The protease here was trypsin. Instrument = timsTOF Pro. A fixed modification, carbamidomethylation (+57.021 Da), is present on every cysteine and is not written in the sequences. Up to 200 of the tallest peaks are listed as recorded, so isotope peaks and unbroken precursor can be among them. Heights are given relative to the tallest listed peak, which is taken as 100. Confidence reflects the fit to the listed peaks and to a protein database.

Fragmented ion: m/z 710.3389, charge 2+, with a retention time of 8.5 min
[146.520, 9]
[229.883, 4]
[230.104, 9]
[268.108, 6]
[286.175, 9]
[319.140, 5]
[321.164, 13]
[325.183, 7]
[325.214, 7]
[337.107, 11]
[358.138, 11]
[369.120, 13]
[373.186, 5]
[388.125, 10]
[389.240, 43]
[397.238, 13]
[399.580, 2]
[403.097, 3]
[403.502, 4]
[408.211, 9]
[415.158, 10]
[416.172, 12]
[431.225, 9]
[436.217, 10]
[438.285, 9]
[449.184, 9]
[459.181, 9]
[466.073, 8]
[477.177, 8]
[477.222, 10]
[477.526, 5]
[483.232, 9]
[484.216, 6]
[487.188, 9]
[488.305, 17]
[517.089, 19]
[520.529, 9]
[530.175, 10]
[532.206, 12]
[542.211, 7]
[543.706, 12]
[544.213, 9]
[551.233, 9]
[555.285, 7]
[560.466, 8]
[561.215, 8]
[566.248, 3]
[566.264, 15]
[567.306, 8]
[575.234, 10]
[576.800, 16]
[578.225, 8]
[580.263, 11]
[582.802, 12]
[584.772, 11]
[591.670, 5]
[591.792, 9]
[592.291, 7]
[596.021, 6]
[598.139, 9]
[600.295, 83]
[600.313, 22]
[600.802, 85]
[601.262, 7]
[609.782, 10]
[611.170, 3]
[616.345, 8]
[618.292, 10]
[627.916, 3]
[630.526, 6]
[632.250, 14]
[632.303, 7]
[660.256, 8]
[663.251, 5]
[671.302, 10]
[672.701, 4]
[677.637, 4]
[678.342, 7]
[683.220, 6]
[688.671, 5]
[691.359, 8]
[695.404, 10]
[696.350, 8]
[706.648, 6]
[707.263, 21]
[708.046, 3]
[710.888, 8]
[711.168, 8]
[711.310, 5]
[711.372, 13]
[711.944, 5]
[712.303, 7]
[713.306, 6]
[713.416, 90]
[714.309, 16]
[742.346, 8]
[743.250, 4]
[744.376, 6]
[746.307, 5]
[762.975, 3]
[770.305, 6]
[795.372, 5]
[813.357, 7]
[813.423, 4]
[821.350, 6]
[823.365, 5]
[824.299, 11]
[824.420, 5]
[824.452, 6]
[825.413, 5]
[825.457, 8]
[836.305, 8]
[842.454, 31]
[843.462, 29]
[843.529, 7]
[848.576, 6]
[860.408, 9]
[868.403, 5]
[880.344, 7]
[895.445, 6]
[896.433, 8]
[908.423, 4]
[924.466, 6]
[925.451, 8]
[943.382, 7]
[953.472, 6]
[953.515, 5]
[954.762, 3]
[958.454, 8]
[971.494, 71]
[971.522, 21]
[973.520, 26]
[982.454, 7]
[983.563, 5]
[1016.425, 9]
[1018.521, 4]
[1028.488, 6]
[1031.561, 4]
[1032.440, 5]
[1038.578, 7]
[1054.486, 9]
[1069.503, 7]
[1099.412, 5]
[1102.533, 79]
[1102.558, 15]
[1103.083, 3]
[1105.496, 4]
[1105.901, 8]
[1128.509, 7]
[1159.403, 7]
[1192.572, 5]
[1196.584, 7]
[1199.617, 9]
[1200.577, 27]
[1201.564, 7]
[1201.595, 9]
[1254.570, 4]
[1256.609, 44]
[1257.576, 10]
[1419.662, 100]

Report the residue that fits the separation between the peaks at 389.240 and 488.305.
The separation is 99.065, consistent with valine (V) at residue mass 99.068.

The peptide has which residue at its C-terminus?
K = lysine.

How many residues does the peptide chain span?
12 residues.

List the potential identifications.
YGPMEEPQVIEK
ID confidence: 99%

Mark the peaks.
325.183: internal PQV; 358.138: internal PME; 389.240: y3; 449.184: b4; 488.305: y4; 567.306: internal PQVIE; 578.225: b5; 591.792: y10-NH3²⁺; 592.291: y10-NH3²⁺ 13C; 600.295: y10²⁺; 600.802: y10²⁺ 13C; 695.404: y6-H2O; 707.263: b6; 713.416: y6; 824.452: y7-H2O; 825.413: y7-NH3; 842.454: y7; 843.462: y7 13C; 953.472: y8-H2O; 971.494: y8; 1102.533: y9; 1199.617: y10; 1256.609: y11

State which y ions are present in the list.
y3, y4, y6, y7, y8, y9, y10 and y11.

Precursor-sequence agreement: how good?
The error is -8.4 ppm, given a calculated m/z of 710.3449.

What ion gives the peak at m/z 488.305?
m/z 488.305, ion y4, the last 4 residues (VIEK), charge 1+.